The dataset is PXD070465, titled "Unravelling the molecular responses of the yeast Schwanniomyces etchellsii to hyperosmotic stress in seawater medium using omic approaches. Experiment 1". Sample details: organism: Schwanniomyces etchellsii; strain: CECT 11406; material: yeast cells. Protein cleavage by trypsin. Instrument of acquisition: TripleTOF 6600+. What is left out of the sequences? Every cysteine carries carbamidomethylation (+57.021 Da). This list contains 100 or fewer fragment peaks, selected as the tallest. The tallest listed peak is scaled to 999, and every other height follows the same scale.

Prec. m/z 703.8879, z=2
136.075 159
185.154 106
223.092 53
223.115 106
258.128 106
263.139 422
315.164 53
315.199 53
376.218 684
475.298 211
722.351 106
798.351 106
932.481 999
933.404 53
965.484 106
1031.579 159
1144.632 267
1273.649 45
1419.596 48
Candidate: YVIVPISTIGCGK
Match probability: 90%
Alternative assignments: none close
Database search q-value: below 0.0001 | Measured neutral mass: 1405.761 Da | Stretches of unproven order: Y1-V2, P5-I6, S7-K13
Fragment assignments: imm Y (136.075) | b2 (263.139) | b3 (376.218) | b4 (475.298) | y7 (722.351) | y9 (932.481) | y11 (1144.632)